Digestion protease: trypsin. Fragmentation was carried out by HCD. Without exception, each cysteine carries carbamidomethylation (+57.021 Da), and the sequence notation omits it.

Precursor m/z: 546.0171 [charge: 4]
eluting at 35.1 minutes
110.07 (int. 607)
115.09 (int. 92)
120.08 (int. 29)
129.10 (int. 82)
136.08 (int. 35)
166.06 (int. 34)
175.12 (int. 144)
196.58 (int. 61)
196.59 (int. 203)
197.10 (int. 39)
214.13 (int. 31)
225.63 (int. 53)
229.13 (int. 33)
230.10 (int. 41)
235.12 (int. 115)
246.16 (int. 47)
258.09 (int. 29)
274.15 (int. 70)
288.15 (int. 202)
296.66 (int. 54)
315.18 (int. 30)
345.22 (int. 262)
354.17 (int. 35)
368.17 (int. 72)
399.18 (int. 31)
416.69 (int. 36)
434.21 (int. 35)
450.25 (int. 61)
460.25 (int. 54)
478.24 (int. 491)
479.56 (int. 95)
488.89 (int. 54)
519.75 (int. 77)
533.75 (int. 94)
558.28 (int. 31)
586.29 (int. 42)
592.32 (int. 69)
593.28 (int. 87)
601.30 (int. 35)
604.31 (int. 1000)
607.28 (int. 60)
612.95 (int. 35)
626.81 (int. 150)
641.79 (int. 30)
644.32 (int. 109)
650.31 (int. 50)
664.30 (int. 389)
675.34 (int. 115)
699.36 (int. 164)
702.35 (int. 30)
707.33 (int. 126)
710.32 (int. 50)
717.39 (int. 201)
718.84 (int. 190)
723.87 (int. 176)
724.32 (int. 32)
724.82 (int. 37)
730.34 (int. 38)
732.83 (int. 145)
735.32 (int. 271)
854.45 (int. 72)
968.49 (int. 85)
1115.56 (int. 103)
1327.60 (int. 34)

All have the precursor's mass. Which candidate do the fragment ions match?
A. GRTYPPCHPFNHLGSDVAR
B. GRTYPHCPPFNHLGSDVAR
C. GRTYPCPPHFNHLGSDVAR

C
Matching the b and y ions to the spectrum gives 23 for A, 21 for B and 27 for C.

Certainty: 99%
Assigned peaks:
* 604.31 = y6+
* 110.07 = immonium H
* 478.24 = b4+
* 664.30 = b11++
* 735.32 = b6+
* 345.22 = y3+
* 288.15 = b5++
* 717.39 = y7+
* 723.87 = y13++
* 626.81 = y11++
* 732.83 = b12++
* 175.12 = y1+
* 707.33 = a6+
* 235.12 = internal PH
* 675.34 = y12++
* 1115.56 = y10+
* 533.75 = b9++
* 593.28 = internal PPHFN
* 968.49 = y9+
* 368.17 = b6++
* 854.45 = y8+
* 450.25 = a4+
* 607.28 = b10++
* 460.25 = y4+
* 488.89 = b12+++
* 246.16 = y2+
* 586.29 = y6-H2O+
* 230.10 = internal PC-CO
* 197.10 = b2-NH3+
* 730.34 = internal PPHFNH
* 724.82 = b12-NH3++ iso1
* 416.69 = b7++
* 136.08 = immonium Y
* 612.95 = b16+++
* 1327.60 = b11+
* 229.13 = y2-NH3+
* 724.32 = b12-NH3++
* 399.18 = internal HFN
* 214.13 = b2+
* 558.28 = y10++
* 315.18 = b3+
* 258.09 = internal PC
* 120.08 = immonium F